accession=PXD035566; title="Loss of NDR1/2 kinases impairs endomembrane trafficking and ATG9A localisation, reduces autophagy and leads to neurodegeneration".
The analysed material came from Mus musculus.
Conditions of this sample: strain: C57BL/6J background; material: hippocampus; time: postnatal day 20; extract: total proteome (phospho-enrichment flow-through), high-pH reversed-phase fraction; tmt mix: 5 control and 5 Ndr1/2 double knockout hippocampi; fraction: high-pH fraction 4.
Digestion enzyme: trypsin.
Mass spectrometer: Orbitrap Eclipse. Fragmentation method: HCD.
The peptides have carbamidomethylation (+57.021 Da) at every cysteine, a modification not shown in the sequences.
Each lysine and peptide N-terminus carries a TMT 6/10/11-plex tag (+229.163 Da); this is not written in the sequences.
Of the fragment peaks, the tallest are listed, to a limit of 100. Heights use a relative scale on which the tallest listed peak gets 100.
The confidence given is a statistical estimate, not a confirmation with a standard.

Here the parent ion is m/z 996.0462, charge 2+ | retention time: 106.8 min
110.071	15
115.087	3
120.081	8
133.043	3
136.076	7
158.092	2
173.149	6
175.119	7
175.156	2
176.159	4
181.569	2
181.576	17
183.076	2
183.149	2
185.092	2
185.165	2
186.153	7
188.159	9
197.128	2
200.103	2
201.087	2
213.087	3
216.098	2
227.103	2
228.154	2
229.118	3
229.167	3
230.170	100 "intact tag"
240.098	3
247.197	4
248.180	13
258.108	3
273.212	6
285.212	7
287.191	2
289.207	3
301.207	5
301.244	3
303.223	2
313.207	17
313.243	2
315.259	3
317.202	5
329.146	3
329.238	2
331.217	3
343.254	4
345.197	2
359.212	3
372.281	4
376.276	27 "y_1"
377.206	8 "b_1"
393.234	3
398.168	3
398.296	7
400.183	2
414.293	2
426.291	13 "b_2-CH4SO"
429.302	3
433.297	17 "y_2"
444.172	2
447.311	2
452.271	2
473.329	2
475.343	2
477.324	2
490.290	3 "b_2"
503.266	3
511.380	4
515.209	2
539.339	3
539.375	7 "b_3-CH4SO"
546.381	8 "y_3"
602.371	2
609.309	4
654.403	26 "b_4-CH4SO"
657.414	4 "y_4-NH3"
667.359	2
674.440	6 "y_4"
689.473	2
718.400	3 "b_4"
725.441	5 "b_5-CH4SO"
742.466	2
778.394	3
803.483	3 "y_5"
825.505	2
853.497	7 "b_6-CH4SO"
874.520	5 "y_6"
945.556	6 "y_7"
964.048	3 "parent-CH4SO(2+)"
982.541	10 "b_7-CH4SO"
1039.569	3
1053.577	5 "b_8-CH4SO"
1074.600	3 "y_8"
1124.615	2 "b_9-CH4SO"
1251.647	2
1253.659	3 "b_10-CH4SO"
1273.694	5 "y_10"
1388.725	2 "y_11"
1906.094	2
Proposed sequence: M(+15.99)LIDAQEAAEQLGK
Confidence: high, 99%
Monoisotopic mass: 1990.0811 Da
Error: -1.6 ppm
Share of listed intensity explained: 50%
Bond coverage: 12 of 13
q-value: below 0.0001
From protein: Isoform 2 of Rap1 GTPase-GDP dissociation stimulator 1 (Rap1gds1, E9Q912-2)
Measured neutral mass: 1990.078 Da
Residues whose order the peaks leave open: A5-Q6